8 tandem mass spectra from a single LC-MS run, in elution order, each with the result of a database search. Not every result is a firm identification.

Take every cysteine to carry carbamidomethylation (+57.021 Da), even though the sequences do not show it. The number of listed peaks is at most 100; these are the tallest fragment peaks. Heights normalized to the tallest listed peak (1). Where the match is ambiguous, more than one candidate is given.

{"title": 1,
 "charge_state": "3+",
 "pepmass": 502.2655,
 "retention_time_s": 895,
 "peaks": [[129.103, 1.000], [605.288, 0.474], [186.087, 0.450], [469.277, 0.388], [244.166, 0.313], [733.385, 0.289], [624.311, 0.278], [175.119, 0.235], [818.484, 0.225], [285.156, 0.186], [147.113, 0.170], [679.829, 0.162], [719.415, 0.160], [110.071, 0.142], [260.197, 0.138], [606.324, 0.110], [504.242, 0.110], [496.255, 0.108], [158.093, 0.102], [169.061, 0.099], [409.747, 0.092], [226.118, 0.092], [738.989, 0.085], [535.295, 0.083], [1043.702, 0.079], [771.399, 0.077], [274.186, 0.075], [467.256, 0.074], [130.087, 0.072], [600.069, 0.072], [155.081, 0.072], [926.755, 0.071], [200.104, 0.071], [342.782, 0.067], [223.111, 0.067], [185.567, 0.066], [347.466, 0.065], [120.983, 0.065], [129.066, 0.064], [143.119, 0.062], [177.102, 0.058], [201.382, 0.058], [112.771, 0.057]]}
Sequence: KQAQDSIKTEAER with an M+1 precursor
Match confidence: 99%
Also possible: none close
Protein match: Small ribosomal subunit protein uS2 (rpsB, B0MDL9)
Organism: Anaerostipes caccae
Residues the ladder does not order: K1-Q2, A3-D5, S6-I7, E10-E12
Peak annotations:
y1-NH3+: 158.093
y1+: 175.119
y8++: 467.256
parent-NH3+++: 496.255
y4+: 504.242
y5+: 605.288
y11++: 624.311
y12-NH3++: 679.829
y6+: 733.385
b7+: 771.399

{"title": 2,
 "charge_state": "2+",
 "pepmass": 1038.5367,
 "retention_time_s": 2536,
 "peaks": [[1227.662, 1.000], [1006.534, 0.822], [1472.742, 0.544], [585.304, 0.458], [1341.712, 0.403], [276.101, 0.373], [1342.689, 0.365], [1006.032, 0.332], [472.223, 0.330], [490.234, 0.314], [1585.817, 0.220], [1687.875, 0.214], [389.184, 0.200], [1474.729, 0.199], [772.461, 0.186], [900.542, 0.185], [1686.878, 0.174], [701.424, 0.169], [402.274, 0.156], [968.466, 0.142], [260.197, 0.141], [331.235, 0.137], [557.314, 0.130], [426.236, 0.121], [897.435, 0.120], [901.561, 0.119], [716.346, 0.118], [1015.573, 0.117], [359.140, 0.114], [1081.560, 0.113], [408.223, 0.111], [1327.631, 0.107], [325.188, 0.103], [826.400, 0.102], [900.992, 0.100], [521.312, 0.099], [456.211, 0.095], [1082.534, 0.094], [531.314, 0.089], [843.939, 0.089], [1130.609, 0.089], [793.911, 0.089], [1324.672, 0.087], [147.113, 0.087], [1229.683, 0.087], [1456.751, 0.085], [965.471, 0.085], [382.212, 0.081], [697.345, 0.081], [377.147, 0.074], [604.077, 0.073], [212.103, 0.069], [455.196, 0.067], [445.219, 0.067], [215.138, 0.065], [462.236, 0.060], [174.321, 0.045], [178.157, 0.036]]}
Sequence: GAM[Oxidation]LTIMNPDDKAGLEAALK with an M+1 precursor
Match confidence: 99%
Also possible: none close
Protein match: Electron transfer flavoprotein small subunit (ANACAC_00252, B0M9N0)
Organism: Anaerostipes caccae
Residues the ladder does not order: G1-M3
Peak annotations:
y1+: 147.113
b3-CH4SO+: 212.103
internal LT: 215.138
y2+: 260.197
b3+: 276.101
b4-CH4SO+: 325.188
y3+: 331.235
b4+: 389.184
y4+: 402.274
b5-CH4SO+: 426.236
internal PDDK: 456.211
a5+: 462.236
b5-H2O+: 472.223
b5+: 490.234
y5+: 531.314
b6-H2O+: 585.304
y7+: 701.424
b14++: 716.346
y8+: 772.461
y16++: 843.939
y9+: 900.542
y18-NH3++: 965.471
parent-CH4SO++: 1006.032
parent-CH4SO++ M+1: 1006.534
y10+: 1015.573
y11+: 1130.609
y12+: 1227.662
y13-NH3+: 1324.672
y13+: 1341.712
y14+: 1472.742
y15+: 1585.817
y16+: 1686.878
y16+ M+1: 1687.875

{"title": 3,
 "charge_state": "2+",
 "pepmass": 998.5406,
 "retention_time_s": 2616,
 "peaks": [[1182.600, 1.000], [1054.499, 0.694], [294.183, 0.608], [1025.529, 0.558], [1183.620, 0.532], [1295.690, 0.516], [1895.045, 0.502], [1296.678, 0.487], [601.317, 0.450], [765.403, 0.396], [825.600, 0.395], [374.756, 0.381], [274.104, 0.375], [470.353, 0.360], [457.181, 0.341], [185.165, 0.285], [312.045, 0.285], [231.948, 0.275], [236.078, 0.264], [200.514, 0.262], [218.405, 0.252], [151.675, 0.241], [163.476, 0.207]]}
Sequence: IVTGESLIKDSSGEITAFK with an M+1 precursor
Match confidence: 90%
Also possible: none close
Protein match: Mannosyl-glycoprotein endo-beta-N-acetylglucosaminidase (ANACAC_00137, B0M9G9)
Organism: Anaerostipes caccae
Residues the ladder does not order: I1-L7, D10-S12, G13-A17, F18-K19
Peak annotations:
a2+: 185.165
internal GES: 274.104
y2+: 294.183
y7+: 765.403
y10+: 1054.499
y11+: 1182.600
y12+: 1295.690

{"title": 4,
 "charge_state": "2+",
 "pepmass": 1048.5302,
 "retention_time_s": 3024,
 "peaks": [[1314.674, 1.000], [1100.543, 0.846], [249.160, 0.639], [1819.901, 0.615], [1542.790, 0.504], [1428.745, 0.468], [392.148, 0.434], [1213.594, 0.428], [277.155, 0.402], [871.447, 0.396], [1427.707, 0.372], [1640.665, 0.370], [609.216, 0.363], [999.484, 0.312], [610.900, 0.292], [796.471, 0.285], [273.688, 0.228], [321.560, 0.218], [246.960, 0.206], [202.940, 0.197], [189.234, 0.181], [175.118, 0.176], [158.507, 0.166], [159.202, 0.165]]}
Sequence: LYFEDITLTQEEFYKR with an M+1 precursor
Match confidence: 90%
Also possible: none close
Protein match: EDD domain protein, DegV family (ANACAC_03772, B0MJG0)
Organism: Anaerostipes caccae
Residues the ladder does not order: L1-Y2, F3-E4, D5-I6, T7-L8, E11-K15
Peak annotations:
y1+: 175.118
a2+: 249.160
b2+: 277.155
internal FED: 392.148
y6+: 871.447
y7+: 999.484
y8+: 1100.543
y10+: 1314.674
y12+: 1542.790

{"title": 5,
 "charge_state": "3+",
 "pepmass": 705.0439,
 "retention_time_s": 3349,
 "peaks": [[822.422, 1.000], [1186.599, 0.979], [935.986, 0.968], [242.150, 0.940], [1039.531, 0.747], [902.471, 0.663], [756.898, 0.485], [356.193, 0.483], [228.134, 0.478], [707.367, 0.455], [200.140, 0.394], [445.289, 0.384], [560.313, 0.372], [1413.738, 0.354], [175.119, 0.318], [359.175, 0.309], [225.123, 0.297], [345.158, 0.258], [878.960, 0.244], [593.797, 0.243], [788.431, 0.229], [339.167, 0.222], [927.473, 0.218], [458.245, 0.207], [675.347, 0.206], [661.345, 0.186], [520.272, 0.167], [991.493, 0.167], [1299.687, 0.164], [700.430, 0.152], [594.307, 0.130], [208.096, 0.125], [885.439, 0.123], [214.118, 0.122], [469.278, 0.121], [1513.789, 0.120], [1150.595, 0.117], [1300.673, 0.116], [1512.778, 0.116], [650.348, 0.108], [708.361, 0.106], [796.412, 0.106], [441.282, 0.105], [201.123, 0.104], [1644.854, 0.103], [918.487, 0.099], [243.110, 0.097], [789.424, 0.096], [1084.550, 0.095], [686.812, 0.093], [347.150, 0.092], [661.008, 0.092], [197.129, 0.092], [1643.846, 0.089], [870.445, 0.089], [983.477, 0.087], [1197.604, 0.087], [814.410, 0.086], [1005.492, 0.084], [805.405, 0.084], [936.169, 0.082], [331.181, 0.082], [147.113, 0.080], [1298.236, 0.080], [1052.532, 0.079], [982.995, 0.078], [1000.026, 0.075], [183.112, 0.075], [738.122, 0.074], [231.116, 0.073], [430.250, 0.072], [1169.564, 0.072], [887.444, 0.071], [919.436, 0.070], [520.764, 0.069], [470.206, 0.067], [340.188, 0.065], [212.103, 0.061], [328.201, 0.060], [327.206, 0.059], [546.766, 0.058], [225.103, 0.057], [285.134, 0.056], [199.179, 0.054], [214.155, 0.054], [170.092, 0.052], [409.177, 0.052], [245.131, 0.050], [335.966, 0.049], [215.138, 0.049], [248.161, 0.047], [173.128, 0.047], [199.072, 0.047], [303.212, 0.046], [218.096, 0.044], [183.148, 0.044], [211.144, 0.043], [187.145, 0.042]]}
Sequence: LQNIMVNIFHNLDDAAKR with an M+1 precursor
Match confidence: 99%
Also possible: none close
Protein match: Glutamate dehydrogenase (ANACAC_03049, B0MHT7)
Organism: Anaerostipes caccae
Residues the ladder does not order: none
Peak annotations:
y1+: 175.119
internal AK: 200.140
internal VN: 214.118
a2+: 214.155
b2-NH3+: 225.123
internal NI: 228.134
internal MV: 231.116
b2+: 242.150
internal QN: 243.110
internal IM: 245.131
internal FH: 285.134
y2+: 303.212
internal VNI: 327.206
a3+: 328.201
b3-NH3+: 339.167
internal MVN: 345.158
b3+: 356.193
internal NIM: 359.175
a4+: 441.282
y4+: 445.289
internal NIMV: 458.245
b4+: 469.278
y9++: 520.272
y5+: 560.313
y10++: 593.797
y11++: 650.348
y6+: 675.347
y12++: 707.367
y13++: 756.898
y7+: 788.431
b7-NH3+: 796.412
y14++: 822.422
y15-NH3++: 870.445
y15++: 878.960
y8-NH3+: 885.439
y8+: 902.471
y16-NH3++: 927.473
y16++: 935.986
y17-NH3++: 991.493
y17++: 1000.026
y9+: 1039.531
y10-NH3+: 1169.564
y10+: 1186.599
y11+: 1299.687
y12+: 1413.738
y13+: 1512.778
y13+ M+1: 1513.789
y14+: 1643.846
y14+ M+1: 1644.854

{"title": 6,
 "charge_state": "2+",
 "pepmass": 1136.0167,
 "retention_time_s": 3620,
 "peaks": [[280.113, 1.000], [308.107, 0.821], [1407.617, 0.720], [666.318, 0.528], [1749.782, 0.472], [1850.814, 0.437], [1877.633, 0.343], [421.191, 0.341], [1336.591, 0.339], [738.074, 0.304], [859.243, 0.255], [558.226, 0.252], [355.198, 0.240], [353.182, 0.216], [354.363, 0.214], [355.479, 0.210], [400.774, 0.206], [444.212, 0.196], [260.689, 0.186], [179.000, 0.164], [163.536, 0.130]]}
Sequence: CFITN[Deamidated]GGIASFYCITAMTDK
Match confidence: 90%
Also possible: none close
Protein match: Acyl-CoA dehydrogenase, C-terminal domain protein (ANACAC_01346, B0MCQ4)
Organism: Anaerostipes caccae
Residues the ladder does not order: C1-F2, N5-I8, S10-I14, T15-K20
Peak annotations:
a2+: 280.113
b2+: 308.107
b3+: 421.191
y6+: 666.318
y11+: 1336.591
y12+: 1407.617
y16+: 1749.782
y17+: 1850.814

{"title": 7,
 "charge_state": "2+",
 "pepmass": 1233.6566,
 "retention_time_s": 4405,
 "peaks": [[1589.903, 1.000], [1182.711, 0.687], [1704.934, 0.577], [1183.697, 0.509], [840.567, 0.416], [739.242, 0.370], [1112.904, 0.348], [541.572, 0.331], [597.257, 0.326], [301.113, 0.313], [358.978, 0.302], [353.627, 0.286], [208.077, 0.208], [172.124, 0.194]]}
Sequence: FLGNESIDPFYGAPTVIVVLADK with an M+1 precursor
Match confidence: 60%
Also possible: none close
Peak annotations:
internal GNE: 301.113
y12+: 1182.711
y15+: 1589.903
y16+: 1704.934

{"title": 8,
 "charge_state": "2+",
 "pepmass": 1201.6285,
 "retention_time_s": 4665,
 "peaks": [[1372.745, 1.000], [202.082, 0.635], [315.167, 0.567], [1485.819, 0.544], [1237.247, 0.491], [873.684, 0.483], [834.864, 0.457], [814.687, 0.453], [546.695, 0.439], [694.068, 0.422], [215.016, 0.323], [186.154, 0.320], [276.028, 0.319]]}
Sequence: SNLINWGMLPLTIEEGELPFK with an M+1 precursor
Match confidence: 55%
Also possible: SNLIN[Deamidated]WGMLPLTIEEGELPFK (5%)
Peak annotations, assuming the first:
b2+: 202.082
b3+: 315.167
y12+: 1372.745
y13+: 1485.819

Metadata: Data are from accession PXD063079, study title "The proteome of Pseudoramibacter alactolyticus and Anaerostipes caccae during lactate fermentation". The study covers Anaerostipes caccae and Pseudoramibacter alactolyticus. Conditions of this sample: material: cells; time: mid-exponential phase. Digested with trypsin. MS/MS on Q Exactive, fragmentation by HCD.